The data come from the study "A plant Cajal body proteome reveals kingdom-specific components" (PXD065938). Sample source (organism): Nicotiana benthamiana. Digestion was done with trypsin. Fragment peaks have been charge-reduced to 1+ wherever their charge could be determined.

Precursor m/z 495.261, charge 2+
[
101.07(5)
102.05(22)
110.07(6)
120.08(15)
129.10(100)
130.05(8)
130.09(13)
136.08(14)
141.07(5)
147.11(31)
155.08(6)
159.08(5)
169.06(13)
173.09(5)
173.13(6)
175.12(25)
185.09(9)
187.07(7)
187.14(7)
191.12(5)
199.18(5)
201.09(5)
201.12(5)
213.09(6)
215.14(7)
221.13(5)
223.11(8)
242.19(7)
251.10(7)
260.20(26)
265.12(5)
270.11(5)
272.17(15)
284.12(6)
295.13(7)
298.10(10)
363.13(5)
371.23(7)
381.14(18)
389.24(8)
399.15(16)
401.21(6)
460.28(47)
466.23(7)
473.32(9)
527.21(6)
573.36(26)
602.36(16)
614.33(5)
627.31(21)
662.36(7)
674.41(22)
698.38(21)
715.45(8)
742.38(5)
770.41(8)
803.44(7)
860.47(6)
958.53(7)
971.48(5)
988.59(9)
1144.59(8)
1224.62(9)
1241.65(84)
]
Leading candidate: EGETLAEIK
Assignment confidence: 99%
Calculated monoisotopic mass: 988.5077 Da
Measured neutral mass: 988.507 Da
Peptide ends: one end was not made by the enzyme
Annotated peaks: y1-H2O at 129.10 | y4 at 460.28 | y1 at 147.11 | y5 at 573.36 | y2 at 260.20 | a1 at 102.05 | y6 at 674.41 | b4-H2O at 399.15 | b2-H2O at 169.06 | y1-NH3 at 130.09 | b3-H2O at 298.10 | y3 at 389.24 | y3-H2O at 371.23 | b2 at 187.07 | y2-H2O at 242.19 | y8 at 860.47 | a2 at 159.08